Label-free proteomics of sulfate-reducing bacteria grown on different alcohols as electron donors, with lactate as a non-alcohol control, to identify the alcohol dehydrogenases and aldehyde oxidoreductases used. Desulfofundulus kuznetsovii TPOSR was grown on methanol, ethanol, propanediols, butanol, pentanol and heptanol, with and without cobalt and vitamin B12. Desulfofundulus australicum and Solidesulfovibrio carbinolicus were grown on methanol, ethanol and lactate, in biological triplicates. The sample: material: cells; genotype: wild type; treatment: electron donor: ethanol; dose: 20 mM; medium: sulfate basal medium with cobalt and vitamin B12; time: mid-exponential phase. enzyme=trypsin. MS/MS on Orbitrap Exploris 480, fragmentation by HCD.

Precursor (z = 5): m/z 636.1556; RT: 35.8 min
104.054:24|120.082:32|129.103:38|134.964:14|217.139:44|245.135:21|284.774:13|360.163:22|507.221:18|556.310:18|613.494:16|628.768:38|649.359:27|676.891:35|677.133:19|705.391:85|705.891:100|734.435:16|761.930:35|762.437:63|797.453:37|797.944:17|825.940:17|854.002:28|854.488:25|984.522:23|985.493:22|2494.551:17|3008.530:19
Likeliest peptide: MLDLPQKTTAELELALGGGKPPRELLEEK (probable, 90%)
Modified residues: none
Elemental formula: C140H238N36O45S
Theoretical neutral mass: 3175.7163 Da
Matched intensity: 60%
Cleavages seen: 7 of 28
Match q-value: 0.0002
Protein: Glycosyltransferase family 1 protein (C3Y92_14530, A0A4P6HMC7)
Location: 242-270
Residues whose order the peaks leave open: M1-L2, L4-E13, G18-K29
Annotation:
ion	m/z
y13^2 M+1	705.891
y13^2	705.391
y14^2 M+1	762.437
a2	217.139
y1-H2O	129.103
y15^2	797.453
y14^2	761.930
y12^2	676.891
y16^2	854.002
imm M	104.054
b3	360.163
b2	245.135